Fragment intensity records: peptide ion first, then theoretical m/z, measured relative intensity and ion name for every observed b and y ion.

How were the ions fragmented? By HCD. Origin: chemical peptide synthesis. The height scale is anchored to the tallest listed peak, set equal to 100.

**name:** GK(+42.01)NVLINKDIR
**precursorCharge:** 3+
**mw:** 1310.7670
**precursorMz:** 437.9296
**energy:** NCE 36
# m/e  Relative intensity  label
175.119  50  y1
228.134  44  b2
288.203  92  y2
323.188  16  y5 2+
342.177  21  b3
379.730  14  y6 2+
403.230  38  y3
436.272  18  y7 2+
441.246  17  b4
485.806  4  y8 2+
531.325  32  y4
645.368  100  y5
758.452  81  y6
871.536  80  y7
$$$$

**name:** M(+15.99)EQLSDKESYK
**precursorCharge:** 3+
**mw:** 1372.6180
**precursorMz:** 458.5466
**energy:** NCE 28
# m/e  Relative intensity  label
147.113  33  y1
277.085  17  b2
310.176  17  y2
327.676  25  y5 2+
385.190  25  y6 2+
397.208  33  y3
405.144  17  b3
428.706  83  y7 2+
485.248  100  y8 2+
518.228  8  b4
526.251  50  y4
549.277  42  y9 2+
613.799  42  y10 2+
654.346  17  y5
769.373  17  y6
856.405  42  y7
969.489  17  y8
$$$$

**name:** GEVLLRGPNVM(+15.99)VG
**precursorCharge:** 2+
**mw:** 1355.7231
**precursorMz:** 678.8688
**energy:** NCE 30
# m/e  Relative intensity  label
175.108  43  y2
187.071  55  b2
286.140  100  b3
322.143  51  y3
399.224  29  b4
421.212  4  y4
468.767  17  b9 2+
512.308  11  b5
518.301  53  b10 2+
591.819  58  b11 2+
632.307  8  y6
641.353  7  b12 2+
668.409  63  b6
689.329  9  y7
725.430  20  b7
845.430  35  y8
936.526  48  b9
958.514  40  y9
1035.595  69  b10
1071.598  31  y10
1170.666  7  y11
1182.630  50  b11
$$$$

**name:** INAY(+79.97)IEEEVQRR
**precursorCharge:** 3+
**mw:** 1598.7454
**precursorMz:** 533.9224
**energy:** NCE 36
# m/e  Relative intensity  label
175.119  33  y1
228.134  20  b2
279.677  10  y4 2+
299.171  2  b3
331.220  5  y2
344.198  17  y5 2+
408.720  36  y6 2+
459.279  7  y3
473.241  49  y7 2+
529.783  70  y8 2+
542.201  6  b4
558.347  12  y4
651.298  36  y9 2+
686.816  91  y10 2+
743.838  100  y11 2+
816.432  7  y6
945.475  6  y7
$$$$

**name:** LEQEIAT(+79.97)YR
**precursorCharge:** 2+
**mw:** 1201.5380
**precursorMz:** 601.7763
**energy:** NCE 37
# m/e  Relative intensity  label
175.119  52  y1
243.134  79  b2
338.182  100  y2
352.162  3  y5 2+
371.193  39  b3
500.235  17  b4
519.196  5  y3
590.233  13  y4
703.317  15  y5
832.360  8  y6
$$$$

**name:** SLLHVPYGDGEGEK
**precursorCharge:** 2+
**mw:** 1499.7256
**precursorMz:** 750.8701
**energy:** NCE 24
# m/e  Relative intensity  label
147.113  2  y1
201.123  4  b2
314.207  2  b3
333.177  3  y3
451.266  32  b4
519.241  8  y5
550.335  65  b5
594.270  23  y11 2+
650.812  14  y12 2+
691.289  3  y7
707.354  1  y13 2+
854.353  2  y8
951.405  100  y9
982.499  3  b9
1050.474  19  y10
1168.563  2  b11
1187.533  6  y11
1300.617  1  y12
1354.627  2  b13
$$$$

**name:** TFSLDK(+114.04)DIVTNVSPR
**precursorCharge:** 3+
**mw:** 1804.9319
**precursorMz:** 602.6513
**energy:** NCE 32
# m/e  Relative intensity  label
175.119  5  y1
249.123  24  b2
272.172  14  y2
336.155  6  b3
337.185  1  y6 2+
359.204  34  y3
443.261  2  y8 2+
458.272  21  y4
564.266  2  b5
572.315  37  y5
621.844  3  y10 2+
673.363  100  y6
679.357  5  y11 2+
735.899  2  y12 2+
772.431  47  y7
779.415  6  y13 2+
806.404  3  b6
885.515  15  y8
921.431  9  b7
1000.542  20  y9
1034.515  8  b8
1133.584  2  b9
1242.680  2  y10
1357.707  2  y11
$$$$

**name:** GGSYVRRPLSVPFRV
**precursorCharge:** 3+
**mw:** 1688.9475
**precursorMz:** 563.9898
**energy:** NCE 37
# m/e  Relative intensity  label
115.050  15  b2
202.082  15  b3
259.658  15  y4 2+
388.712  46  b7 2+
518.309  100  y4
535.827  15  y9 2+
537.296  31  b10 2+
586.830  77  b11 2+
617.377  15  y5
704.409  31  y6
708.891  31  b13 2+
914.546  23  y8
$$$$

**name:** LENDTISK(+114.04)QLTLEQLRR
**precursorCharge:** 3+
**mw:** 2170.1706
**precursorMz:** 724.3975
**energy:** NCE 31
# m/e  Relative intensity  label
175.119  8  y1
243.134  28  b2
286.685  1  y4 2+
357.177  4  b3
407.748  1  y6 2+
458.272  2  y7 2+
472.204  3  b4
514.814  3  y8 2+
572.363  2  y4
573.251  3  b5
578.844  6  y9 2+
699.912  7  y10 2+
743.428  56  y11 2+
773.368  1  b7
799.970  33  y12 2+
850.494  45  y13 2+
908.008  34  y14 2+
965.029  100  y15 2+
1029.551  26  y16 2+
$$$$

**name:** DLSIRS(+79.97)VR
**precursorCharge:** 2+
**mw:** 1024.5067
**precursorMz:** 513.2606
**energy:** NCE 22
# m/e  Relative intensity  label
175.119  31  y1
229.118  8  b2
274.187  82  y2
316.150  7  b3
355.689  4  y5 2+
399.205  49  y6 2+
441.186  12  y3
455.747  100  y7 2+
585.336  10  b5
597.287  12  y4
752.334  49  b6
797.403  18  y6
$$$$